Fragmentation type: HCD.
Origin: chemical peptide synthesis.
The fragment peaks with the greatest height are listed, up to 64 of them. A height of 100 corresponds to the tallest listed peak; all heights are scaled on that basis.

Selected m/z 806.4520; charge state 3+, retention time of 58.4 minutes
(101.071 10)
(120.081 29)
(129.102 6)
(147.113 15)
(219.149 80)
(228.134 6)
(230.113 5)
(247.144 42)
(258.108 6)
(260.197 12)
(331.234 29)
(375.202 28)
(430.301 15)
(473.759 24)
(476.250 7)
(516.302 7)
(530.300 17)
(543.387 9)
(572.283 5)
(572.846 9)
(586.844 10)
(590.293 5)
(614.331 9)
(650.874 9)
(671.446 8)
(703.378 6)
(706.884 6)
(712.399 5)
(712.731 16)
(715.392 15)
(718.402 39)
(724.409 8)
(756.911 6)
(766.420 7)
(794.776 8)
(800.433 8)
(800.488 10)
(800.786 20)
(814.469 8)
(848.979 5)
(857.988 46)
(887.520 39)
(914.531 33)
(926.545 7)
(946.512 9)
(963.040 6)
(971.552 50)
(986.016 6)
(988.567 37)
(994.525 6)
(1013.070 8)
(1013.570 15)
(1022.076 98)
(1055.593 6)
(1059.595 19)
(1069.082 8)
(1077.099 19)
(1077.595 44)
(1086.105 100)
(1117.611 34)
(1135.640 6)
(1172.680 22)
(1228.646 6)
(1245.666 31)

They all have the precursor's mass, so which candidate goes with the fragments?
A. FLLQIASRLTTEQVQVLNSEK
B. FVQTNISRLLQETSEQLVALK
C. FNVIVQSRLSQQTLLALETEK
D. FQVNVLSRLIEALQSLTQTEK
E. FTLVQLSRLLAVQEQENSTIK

The answer is B. A count of matched b and y ions gives 3 for A, 32 for B, 2 for C, 4 for D and 3 for E.

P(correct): 99%
Annotation: 147.113 is y1; 260.197 is y2; 331.234 is y3; 430.301 is y4; 543.387 is y5; 671.446 is y6; 800.488 is y7; 887.520 is y8; 988.567 is y9; 1117.611 is y10; 1245.666 is y11; 814.469 is y14^2+; 857.988 is y15^2+; 914.531 is y16^2+; 971.552 is y17^2+; 1022.076 is y18^2+; 1086.105 is y19^2+; 724.409 is y19^3+; 1135.640 is y20^2+; 247.144 is b2; 375.202 is b3; 476.250 is b4; 590.293 is b5; 703.378 is b6; 946.512 is b8; 473.759 is b8^2+; 1059.595 is b9; 530.300 is b9^2+; 1172.680 is b10; 586.844 is b10^2+; 650.874 is b11^2+; 715.392 is b12^2+; 994.525 is b17^2+; 129.102 is y1-H2O; 1228.646 is y11-NH3; 614.331 is y11-H2O^2+; 848.979 is y15-H2O^2+; 963.040 is y17-NH3^2+; 1013.070 is y18-H2O^2+; 1013.570 is y18-NH3^2+; 1077.099 is y19-H2O^2+; 1077.595 is y19-NH3^2+; 572.283 is b5-H2O; 706.884 is b12-NH3^2+; 756.911 is b13-H2O^2+; 986.016 is b17-NH3^2+; 219.149 is a2; 228.134 is int. VQ; 230.113 is int. QT; 258.108 is int. QE; 101.071 is immonium Q; 120.081 is immonium F